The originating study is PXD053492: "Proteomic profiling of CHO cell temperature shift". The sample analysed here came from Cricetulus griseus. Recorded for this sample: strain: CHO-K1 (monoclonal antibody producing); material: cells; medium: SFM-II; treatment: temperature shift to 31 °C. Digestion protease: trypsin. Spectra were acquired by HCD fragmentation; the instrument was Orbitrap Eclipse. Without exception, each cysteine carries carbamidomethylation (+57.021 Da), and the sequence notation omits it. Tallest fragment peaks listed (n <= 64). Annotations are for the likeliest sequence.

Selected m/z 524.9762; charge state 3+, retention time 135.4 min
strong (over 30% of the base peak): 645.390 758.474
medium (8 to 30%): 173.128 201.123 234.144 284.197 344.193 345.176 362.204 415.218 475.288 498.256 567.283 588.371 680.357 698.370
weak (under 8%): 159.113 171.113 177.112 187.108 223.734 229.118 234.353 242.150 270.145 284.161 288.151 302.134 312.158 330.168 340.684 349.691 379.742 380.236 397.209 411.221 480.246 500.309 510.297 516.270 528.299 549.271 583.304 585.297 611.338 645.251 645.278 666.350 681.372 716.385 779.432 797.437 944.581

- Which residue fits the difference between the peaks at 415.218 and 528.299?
  Observed difference: 113.081. Matching residue: leucine or isoleucine (L/I). Residue mass: 113.084.

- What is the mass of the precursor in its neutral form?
  1571.907 Da, calculated as (m/z − 1.00728) × 3.

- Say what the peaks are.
  234.144 [y2+ +SK] | 362.204 [y3+ +Q] | 475.288 [y4+ +L] | 588.371 [y5+ +L] | 645.390 [y6+ +G] | 758.474 [y7+ +L] | 379.742 [y7++] | 944.581 [y9+ +SV] | 201.123 [b2+ +LS] | 415.218 [b4+ +VD] | 528.299 [b5+ +L] | 716.385 [b7+ +TS] | 344.193 [y3-H2O+] | 345.176 [y3-NH3+] | 397.209 [b4-H2O+] | 510.297 [b5-H2O+] | 611.338 [b6-H2O+] | 698.370 [b7-H2O+] | 797.437 [b8-H2O+] | 173.128 [a2+] | 500.309 [a5+] | 159.113 [SV-CO internal] | 171.113 [LG internal] | 187.108 [SV internal] | 229.118 [DL internal] | 242.150 [LQ internal] | 284.197 [LGL internal] | 302.134 [SVD internal] | 330.168 [DLT internal]

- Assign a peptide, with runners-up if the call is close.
  LSVDLTSVLGLLQSK
Confidence: 0.99

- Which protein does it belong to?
  Myb-binding protein 1A isoform X3 (Mybbp1a, A0A9J7GDD4), residues 1103 to 1117 (not unique: other genes encoding it, 1).

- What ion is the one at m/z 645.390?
  The ion at m/z 645.390 is y6+, corresponding to the last 6 residues (GLLQSK), charge 1+.

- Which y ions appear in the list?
  y2, y3, y4, y5, y6, y7 and y9.

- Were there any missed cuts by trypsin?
  None were missed.